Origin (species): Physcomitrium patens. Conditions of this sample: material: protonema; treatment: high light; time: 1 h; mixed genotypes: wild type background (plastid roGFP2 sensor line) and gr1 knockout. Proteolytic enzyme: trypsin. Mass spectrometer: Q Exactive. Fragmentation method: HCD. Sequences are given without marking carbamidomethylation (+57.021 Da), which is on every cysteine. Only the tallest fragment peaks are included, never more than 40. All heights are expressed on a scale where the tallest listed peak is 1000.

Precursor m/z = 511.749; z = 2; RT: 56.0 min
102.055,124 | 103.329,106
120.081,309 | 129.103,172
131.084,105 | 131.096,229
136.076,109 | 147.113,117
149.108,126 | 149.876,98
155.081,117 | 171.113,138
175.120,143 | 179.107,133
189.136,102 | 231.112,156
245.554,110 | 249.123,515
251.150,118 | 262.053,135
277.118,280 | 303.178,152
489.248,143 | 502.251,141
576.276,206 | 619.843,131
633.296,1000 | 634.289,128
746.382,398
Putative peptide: EFIGSGEQR
Confidence: firm
Mods: none | Theoretical neutral mass: 1021.4829 Da | Taxon: Physcomitrium patens | Neutral mass: 1021.483 Da | Residues the ladder does not order: E1-F2, G6-E7
Ions assigned: y1 175.120, y2 303.178, y4 489.248, y5 576.276, y6 633.296, y7 746.382, b2 277.118, a1 102.055, a2 249.123, int. IG 171.113, F immonium 120.081